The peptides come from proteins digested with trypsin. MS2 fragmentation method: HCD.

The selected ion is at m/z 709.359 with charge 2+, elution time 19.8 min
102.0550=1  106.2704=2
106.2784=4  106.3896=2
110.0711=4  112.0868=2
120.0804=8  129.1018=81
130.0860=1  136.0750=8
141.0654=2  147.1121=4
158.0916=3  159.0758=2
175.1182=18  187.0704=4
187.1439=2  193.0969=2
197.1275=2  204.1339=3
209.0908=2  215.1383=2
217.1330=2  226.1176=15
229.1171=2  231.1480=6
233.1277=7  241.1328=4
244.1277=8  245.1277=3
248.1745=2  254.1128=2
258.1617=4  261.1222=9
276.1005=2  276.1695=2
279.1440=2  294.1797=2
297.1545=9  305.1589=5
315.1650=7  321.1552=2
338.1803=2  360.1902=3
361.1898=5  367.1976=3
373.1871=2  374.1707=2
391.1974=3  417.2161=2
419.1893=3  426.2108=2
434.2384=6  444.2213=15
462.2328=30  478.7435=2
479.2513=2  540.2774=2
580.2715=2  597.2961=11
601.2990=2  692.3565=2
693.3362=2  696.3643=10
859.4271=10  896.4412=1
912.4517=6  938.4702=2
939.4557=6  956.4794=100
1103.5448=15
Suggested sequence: ADKFPYVGTTYR (prob. 0.50) / KDAFPYVGTTYR (prob. 0.40)
Precursor neutral mass: 1416.703 Da
Fragment assignments for the leading candidate:
- 175.1182: y1 +R
- 338.1803: y2 +Y
- 540.2774: y4 +TT
- 597.2961: y5 +G
- 696.3643: y6 +V
- 859.4271: y7 +Y
- 956.4794: y8 +P
- 478.7435: y8 2+
- 1103.5448: y9 +F
- 187.0704: b2 +AD
- 315.1650: b3 +K
- 462.2328: b4 +F
- 158.0916: y1-NH3
- 321.1552: y2-NH3
- 580.2715: y5-NH3
- 938.4702: y8-H2O
- 939.4557: y8-NH3
- 297.1545: b3-H2O
- 444.2213: b4-H2O
- 159.0758: a2
- 434.2384: a4
- 217.1330: internal-FP-CO
- 233.1277: internal-PY-CO
- 244.1277: internal-DK
- 245.1277: internal-FP
- 248.1745: internal-KF-CO
- 261.1222: internal-PY
- 276.1695: internal-KF
- 360.1902: internal-PYV
- 391.1974: internal-DKF
- 112.0868: Imm-R-NH3
- 120.0804: Imm-F
- 136.0750: Imm-Y